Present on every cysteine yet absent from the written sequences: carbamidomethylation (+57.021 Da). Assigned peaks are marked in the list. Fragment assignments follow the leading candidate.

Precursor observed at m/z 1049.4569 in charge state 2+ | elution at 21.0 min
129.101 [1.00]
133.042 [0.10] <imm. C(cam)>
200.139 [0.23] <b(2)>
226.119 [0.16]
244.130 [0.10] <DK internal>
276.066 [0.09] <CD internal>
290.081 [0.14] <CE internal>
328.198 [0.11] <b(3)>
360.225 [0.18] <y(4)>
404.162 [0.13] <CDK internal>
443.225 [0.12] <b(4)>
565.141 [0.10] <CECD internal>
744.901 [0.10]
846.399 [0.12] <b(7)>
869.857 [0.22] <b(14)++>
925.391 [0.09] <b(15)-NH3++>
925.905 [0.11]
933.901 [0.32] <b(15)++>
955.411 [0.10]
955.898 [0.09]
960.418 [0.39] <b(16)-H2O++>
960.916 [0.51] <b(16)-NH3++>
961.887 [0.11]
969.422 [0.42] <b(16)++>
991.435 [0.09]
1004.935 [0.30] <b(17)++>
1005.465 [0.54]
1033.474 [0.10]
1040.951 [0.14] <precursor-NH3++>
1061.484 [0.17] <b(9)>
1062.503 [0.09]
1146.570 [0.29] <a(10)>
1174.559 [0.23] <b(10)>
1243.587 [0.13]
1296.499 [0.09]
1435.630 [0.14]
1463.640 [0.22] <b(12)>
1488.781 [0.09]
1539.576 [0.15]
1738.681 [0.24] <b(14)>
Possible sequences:
1) AKQDSCRSQLCECDKAAA (0.99)
Modified residues: only the fixed ones
Precursor error: -2.1 ppm
Matched intensity: 61%
Bond coverage: 11 of 17
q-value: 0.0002
Protein: Phospholipase A2, membrane associated (PLA2G2A, P14555)
Order not shown by the fragments: A1-K2, S5-R7, S8-Q9, C11-E12, C13-D14

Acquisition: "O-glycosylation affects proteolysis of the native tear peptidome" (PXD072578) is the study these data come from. Source organism: Homo sapiens. Tear proteins reduced (DTT) and alkylated (IAA), passed through 10 kDa filter; filtrate peptides desalted on Strata-X SPE; nanoLC on Ultimate3000 with Orbitrap Eclipse, HCD-product-dependent ETD/EThcD; Byonic search. The sample: material: tear fluid; extract: endogenous peptides (10 kDa filtrate). Digestion: none; peptides measured without protease treatment. Instrument and fragmentation method: Orbitrap Eclipse, HCD.